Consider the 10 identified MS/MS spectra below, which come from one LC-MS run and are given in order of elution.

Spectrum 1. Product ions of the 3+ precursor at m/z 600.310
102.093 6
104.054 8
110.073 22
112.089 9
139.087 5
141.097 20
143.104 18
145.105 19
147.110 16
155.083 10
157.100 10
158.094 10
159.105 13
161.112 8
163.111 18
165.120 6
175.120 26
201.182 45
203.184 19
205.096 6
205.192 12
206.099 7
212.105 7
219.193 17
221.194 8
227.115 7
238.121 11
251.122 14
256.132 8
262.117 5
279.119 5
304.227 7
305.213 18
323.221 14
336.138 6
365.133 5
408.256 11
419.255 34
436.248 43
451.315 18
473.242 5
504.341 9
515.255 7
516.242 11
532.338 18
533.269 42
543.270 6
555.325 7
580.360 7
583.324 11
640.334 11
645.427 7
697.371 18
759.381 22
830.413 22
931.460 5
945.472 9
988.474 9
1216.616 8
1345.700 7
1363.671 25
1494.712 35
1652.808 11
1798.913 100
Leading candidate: [iTRAQ8plex]-MFGGPGTASRPSSSR (0.90)
Modified residues: an iTRAQ 8-plex tag on the N-terminus | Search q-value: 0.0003 | Source protein: Vimentin (VIM, P08670) | Protein's organism: Homo sapiens | Neutral mass: 1797.908 Da | Order not shown by the fragments: P5-R10, P11-S14
Interpreted peaks:
  1798.913 prec
  436.248 b1
  533.269 y5
  175.120 y1
  1363.671 y14
  830.413 y8-17
  759.381 y7-17
  697.371 b4
  305.213 whole tag
  408.256 a1
  640.334 b3
  583.324 b2
  238.121 internal-PGT-18
  516.242 y5-17
  158.094 y1-17
  988.474 y10-17
  256.132 internal-PGT
  1216.616 y13
  104.054 Imm-M
  1345.700 b11-18
  515.255 y5-18
  212.105 internal-GGP
  555.325 a2
  543.270 y11-17(2+)
  931.460 y9-17
  262.117 internal-FGG

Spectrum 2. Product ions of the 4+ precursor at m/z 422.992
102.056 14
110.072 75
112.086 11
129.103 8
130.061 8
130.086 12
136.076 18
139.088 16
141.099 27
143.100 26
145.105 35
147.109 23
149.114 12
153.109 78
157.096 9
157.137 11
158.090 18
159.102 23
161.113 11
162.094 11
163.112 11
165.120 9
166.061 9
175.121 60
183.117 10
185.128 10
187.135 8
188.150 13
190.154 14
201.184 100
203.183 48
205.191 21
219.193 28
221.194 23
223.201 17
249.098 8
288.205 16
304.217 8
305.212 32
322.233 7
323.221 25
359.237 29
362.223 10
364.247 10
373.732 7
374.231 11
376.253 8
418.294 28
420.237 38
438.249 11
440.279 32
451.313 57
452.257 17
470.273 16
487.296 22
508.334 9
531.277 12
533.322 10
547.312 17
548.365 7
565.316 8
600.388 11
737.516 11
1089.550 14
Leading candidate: [iTRAQ8plex]-QRGGAEGELQALR (0.90)
Modified residues: an iTRAQ 8-plex tag on the N-terminus | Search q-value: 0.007 | Source protein: Plectin (PLEC, Q15149) | Protein's organism: Homo sapiens | Neutral mass: 1687.939 Da | Order not shown by the fragments: Q1-E6, G7-E8
Interpreted peaks:
  175.121 y1
  305.212 whole tag
  359.237 y3
  487.296 y4
  158.090 y1-17
  452.257 b6(2+)
  470.273 y4-17
  288.205 y2
  102.056 Imm-E
  1089.550 b8
  112.086 Imm-R-17
  600.388 y5

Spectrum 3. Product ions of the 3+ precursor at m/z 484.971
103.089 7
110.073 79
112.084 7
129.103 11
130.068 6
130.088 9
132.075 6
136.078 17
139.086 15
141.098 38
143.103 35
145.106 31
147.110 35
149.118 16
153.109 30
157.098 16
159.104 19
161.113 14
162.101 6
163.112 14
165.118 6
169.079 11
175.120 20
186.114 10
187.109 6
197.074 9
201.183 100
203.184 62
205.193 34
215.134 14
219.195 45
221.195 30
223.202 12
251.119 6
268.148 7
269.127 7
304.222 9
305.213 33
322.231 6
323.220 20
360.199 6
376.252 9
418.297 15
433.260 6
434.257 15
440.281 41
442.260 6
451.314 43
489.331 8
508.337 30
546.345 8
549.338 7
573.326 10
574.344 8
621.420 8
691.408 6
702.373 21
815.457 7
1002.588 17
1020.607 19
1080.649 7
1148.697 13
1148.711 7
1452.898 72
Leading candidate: [iTRAQ8plex]-ERELLGK[iTRAQ8plex] (0.90)
Modified residues: an iTRAQ 8-plex tag on the N-terminus and an iTRAQ 8-plex tag on K7 | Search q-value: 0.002 | Source protein: Extended synaptotagmin-1 (ESYT1, Q9BSJ8) | Protein's organism: Homo sapiens | Neutral mass: 1451.891 Da | Order not shown by the fragments: R2-E3
Interpreted peaks:
  1452.898 prec
  451.314 y1
  305.213 whole tag
  508.337 y2
  702.373 b3-17
  1002.588 b6
  434.257 b1
  573.326 b2-17
  621.420 y3
  815.457 b4-17
  691.408 a3
  360.199 b3(2+)

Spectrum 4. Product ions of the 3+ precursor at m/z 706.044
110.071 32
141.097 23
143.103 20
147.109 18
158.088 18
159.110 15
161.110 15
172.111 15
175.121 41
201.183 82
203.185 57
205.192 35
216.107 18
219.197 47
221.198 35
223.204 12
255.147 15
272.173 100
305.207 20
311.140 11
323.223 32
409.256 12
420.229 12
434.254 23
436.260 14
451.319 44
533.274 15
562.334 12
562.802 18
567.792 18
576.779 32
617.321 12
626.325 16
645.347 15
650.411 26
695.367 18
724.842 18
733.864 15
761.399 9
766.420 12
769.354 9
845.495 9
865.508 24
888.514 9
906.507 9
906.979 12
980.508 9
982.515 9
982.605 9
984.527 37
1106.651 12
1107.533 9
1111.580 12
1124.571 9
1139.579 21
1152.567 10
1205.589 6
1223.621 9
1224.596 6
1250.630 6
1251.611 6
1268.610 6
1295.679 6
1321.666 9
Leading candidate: [iTRAQ8plex]-MRPGVAC[Methylthio]SVSQAQK[iTRAQ8plex] (0.99)
Modified residues: an iTRAQ 8-plex tag on the N-terminus, methylthio (MMTS) blocking on C7 and an iTRAQ 8-plex tag on K14 | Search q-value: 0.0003 | Source protein: Large ribosomal subunit protein uL6 (RPL9, P32969) | Protein's organism: Homo sapiens | Neutral mass: 2115.110 Da | Order not shown by the fragments: R2-V5, A6-C7, S10-Q11, A12-Q13
Interpreted peaks:
  451.319 y1
  576.779 b8(2+)
  650.411 y3
  865.508 y5
  626.325 b9(2+)
  533.274 b7(2+)
  733.864 b11(2+)
  436.260 b1
  617.321 b9-18(2+)
  1152.567 b8
  845.495 b5
  1124.571 a8
  1251.611 b9

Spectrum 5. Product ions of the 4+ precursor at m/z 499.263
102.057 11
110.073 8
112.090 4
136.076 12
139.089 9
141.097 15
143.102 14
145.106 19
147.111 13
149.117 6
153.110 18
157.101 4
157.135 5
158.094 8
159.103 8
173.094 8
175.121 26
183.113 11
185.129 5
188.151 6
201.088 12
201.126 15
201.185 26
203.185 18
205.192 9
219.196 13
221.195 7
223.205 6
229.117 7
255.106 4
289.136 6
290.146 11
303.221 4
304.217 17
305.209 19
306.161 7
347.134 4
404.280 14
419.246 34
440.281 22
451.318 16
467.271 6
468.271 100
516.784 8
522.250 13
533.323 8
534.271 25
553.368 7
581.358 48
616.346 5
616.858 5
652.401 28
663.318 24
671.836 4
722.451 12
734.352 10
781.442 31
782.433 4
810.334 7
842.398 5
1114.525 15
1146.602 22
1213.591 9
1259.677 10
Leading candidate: [iTRAQ8plex]-YLAEVAC[Methylthio]GDDRK[iTRAQ8plex] (0.99)
Modified residues: an iTRAQ 8-plex tag on the N-terminus, methylthio (MMTS) blocking on C7 and an iTRAQ 8-plex tag on K12 | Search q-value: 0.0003 | Source protein: 14-3-3 protein theta (YWHAQ, P27348) | Protein's organism: Homo sapiens | Neutral mass: 1993.023 Da | Order not shown by the fragments: C7-G8
Interpreted peaks:
  468.271 b1
  581.358 b2
  419.246 y4(2+)
  781.442 b4
  652.401 b3
  663.318 y9-17(2+)
  440.281 a1
  304.217 y2(2+)
  451.318 y1
  1114.525 y7
  522.250 y6(2+)
  722.451 y3
  201.088 internal-AE
  136.076 Imm-Y
  102.057 Imm-E
  1213.591 y8
  173.094 internal-AE-28
  553.368 a2
  229.117 internal-EV
  157.135 internal-LA-28
  185.129 internal-LA
  671.836 y9(2+)

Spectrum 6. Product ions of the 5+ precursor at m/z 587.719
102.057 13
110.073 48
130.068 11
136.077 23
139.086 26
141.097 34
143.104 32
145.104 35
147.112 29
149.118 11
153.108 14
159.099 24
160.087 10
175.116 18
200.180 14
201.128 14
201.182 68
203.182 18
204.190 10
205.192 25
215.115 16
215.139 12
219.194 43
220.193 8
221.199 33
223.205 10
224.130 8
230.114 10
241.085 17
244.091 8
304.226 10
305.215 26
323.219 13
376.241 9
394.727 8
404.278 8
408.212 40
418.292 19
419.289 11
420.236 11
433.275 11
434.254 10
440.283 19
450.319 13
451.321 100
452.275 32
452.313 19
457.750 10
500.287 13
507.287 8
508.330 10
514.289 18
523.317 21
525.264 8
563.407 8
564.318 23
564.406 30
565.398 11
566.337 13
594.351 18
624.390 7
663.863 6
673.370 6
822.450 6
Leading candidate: [iTRAQ8plex]-FAALDNEEEDK[iTRAQ8plex]EEEIIK[iTRAQ8plex] (0.90)
Modified residues: an iTRAQ 8-plex tag on the N-terminus, an iTRAQ 8-plex tag on K11 and an iTRAQ 8-plex tag on K17 | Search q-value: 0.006 | Source protein: ATP-binding cassette sub-family F member 1 (ABCF1, Q8NE71) | Protein's organism: Homo sapiens | Neutral mass: 2933.559 Da | Order not shown by the fragments: L4-D5, N6-I15
Interpreted peaks:
  451.321 y1
  452.275 b1
  564.406 y2
  523.317 b2
  594.351 b3
  822.450 b5

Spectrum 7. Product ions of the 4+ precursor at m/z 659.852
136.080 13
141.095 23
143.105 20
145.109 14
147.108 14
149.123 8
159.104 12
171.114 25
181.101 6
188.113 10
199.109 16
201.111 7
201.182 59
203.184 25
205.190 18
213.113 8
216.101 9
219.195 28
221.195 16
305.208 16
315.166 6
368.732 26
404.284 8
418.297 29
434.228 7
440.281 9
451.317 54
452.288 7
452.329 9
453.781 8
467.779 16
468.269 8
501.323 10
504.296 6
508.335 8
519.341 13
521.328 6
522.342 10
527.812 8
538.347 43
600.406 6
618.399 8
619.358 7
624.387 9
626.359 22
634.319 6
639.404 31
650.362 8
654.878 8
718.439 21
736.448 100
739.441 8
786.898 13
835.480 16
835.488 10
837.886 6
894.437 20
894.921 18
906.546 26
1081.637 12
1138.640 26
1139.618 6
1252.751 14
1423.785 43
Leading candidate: [iTRAQ8plex]-RYPNVFGIGDC[Methylthio]TNLPTSK[iTRAQ8plex] (0.99)
Modified residues: an iTRAQ 8-plex tag on the N-terminus, methylthio (MMTS) blocking on C11 and an iTRAQ 8-plex tag on K18 | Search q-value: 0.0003 | Source protein: Sulfide:quinone oxidoreductase, mitochondrial (SQOR, Q9Y6N5) | Protein's organism: Homo sapiens | Neutral mass: 2635.379 Da | Order not shown by the fragments: R1-Y2, P3-N4, T12-N13
Interpreted peaks:
  736.448 y4
  451.317 y1
  1423.785 b10
  538.347 y2
  639.404 y3
  368.732 y4(2+)
  1138.640 b7
  171.114 internal-GI
  626.359 b8(2+)
  718.439 y4-18
  894.437 b13(2+)
  199.109 internal-PT
  467.779 b5(2+)
  835.480 b4
  786.898 b11(2+)
  1081.637 b6
  216.101 internal-TN
  624.387 b2
  654.878 b9(2+)
  521.328 y2-17

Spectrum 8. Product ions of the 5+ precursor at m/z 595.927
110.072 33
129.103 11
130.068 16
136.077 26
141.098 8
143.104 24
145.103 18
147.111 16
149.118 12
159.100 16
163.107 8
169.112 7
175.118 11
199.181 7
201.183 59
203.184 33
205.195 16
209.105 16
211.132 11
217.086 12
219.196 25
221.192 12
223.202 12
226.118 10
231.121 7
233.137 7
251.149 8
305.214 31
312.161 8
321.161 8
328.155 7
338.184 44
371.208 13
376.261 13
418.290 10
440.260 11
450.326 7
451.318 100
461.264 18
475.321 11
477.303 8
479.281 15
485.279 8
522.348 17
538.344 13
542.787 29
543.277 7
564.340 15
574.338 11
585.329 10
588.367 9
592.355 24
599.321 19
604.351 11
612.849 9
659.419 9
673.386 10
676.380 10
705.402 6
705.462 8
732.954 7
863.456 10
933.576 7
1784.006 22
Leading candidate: [iTRAQ8plex]-AVEHLDDLPGALSELSDLHAHK[iTRAQ8plex] (0.90)
Modified residues: an iTRAQ 8-plex tag on the N-terminus and an iTRAQ 8-plex tag on K22 | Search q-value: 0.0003 | Source protein: Hemoglobin subunit alpha (HBA, P01966) | Protein's organism: Bos taurus | Neutral mass: 2974.599 Da | Order not shown by the fragments: A1-V2, L5-D6, P9-E14, L15-H19
Interpreted peaks:
  451.318 y1
  110.072 Imm-H
  542.787 b7(2+)
  599.321 b8(2+)
  371.208 b4(2+)
  475.321 b2
  604.351 b3
  226.118 internal-PGA
  588.367 y2
  612.849 y8(2+)
  659.419 y3
  485.279 b6(2+)

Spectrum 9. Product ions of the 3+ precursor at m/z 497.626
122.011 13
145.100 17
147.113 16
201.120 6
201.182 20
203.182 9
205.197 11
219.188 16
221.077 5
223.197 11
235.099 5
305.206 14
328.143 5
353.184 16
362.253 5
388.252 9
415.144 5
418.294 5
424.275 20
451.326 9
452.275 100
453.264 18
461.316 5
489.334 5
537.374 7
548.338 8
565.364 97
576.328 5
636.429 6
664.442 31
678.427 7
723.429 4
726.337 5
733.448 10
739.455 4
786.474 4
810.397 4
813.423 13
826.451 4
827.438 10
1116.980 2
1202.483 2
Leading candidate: [iTRAQ8plex]-FIVC[Methylthio]LNK[iTRAQ8plex] (0.98)
Modified residues: an iTRAQ 8-plex tag on the N-terminus, methylthio (MMTS) blocking on C4 and an iTRAQ 8-plex tag on K7 | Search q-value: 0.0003 | Source protein: DNA-dependent protein kinase catalytic subunit (PRKDC, P78527) | Protein's organism: Homo sapiens | Neutral mass: 1489.856 Da | Order not shown by the fragments: L5-N6
Interpreted peaks:
  452.275 b1
  565.364 b2
  664.442 b3
  813.423 b4
  827.438 y4
  451.326 y1
  548.338 y2-17
  537.374 a2
  636.429 a3

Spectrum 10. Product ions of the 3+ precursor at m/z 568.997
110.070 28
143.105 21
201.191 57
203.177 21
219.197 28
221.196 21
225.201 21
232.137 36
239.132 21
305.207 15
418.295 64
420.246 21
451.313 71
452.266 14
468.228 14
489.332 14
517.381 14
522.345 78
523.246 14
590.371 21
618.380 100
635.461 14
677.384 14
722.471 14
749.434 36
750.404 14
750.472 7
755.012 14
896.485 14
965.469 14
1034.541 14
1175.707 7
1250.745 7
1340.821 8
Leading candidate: [iTRAQ8plex]-LAEMFSSLAK[iTRAQ8plex] (0.99)
Modified residues: an iTRAQ 8-plex tag on the N-terminus and an iTRAQ 8-plex tag on K10 | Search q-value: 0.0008 | Source protein: BTB/POZ domain-containing protein KCTD14 (KCTD14, Q9BQ13) | Protein's organism: Homo sapiens | Neutral mass: 1703.969 Da | Order not shown by the fragments: M4-F5, S7-L8
Interpreted peaks:
  618.380 b3
  522.345 y2
  451.313 y1
  418.295 b1
  590.371 a3
  489.332 b2
  722.471 y4
  896.485 b5

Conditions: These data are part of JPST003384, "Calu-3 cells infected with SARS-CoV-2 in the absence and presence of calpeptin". The sample derives from Homo sapiens. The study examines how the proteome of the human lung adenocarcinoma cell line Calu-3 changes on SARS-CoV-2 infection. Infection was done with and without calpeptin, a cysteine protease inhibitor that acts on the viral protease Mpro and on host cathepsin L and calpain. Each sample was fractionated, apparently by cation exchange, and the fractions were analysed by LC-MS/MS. Experimental condition: strain: Calu-3; material: cells. Digestion was done with trypsin. The peptides were measured on TripleTOF 5600.